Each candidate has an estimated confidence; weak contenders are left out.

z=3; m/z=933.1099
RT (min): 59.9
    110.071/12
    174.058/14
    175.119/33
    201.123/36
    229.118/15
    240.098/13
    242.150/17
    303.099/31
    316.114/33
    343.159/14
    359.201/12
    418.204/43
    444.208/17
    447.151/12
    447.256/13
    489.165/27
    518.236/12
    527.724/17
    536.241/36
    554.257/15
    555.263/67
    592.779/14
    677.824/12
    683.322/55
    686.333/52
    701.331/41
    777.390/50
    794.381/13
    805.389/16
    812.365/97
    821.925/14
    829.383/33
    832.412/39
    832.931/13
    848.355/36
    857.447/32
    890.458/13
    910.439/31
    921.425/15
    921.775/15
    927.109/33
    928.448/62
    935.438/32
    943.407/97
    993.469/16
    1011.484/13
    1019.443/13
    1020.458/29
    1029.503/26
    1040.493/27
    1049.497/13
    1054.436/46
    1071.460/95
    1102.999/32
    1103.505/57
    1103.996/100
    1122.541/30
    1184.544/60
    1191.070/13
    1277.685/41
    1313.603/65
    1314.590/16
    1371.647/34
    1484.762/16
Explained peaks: [(812.365, "y6"), (943.407, "y7"), (1071.460, "y8"), (555.263, "y4"), (1313.603, "y10"), (928.448, "b8"), (1184.544, "y9"), (683.322, "y5"), (686.333, "b12(2+)"), (1054.436, "y8-NH3"), (418.204, "y3"), (701.331, "b6"), (201.123, "a2"), (536.241, "y8(2+)"), (1371.647, "b12"), (175.119, "y1"), (829.383, "b7"), (927.109, "p-H2O(3+)"), (935.438, "y15(2+)"), (910.439, "b8-H2O"), (1122.541, "y18(2+)"), (1040.493, "y17-NH3(2+)"), (1029.503, "b9"), (527.724, "y8-NH3(2+)"), (444.208, "internal-TLND"), (242.150, "internal-LQ"), (1484.762, "b13"), (993.469, "b17(2+)"), (554.257, "b5"), (229.118, "b2"), (343.159, "internal-LND"), (592.779, "y9(2+)"), (1191.070, "y19(2+)"), (1049.497, "b18-NH3(2+)"), (1011.484, "b9-H2O"), (677.824, "b12-NH3(2+)"), (110.071, "immonium H")]
Potential peptides:
#1 EVTSHFQVTLNDIQ(deam)LQMEQHNER	high
Modified residues: deamidation on Q14 | Formula: C118H185N35O42S | Explained intensity: 65% | Residues whose order the peaks leave open: E1-V2, T3-S4, L10-D12, N21-E22

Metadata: In terms of species, the sample is from Homo sapiens. Digestion of the proteins employed trypsin. Precursors were fragmented using HCD.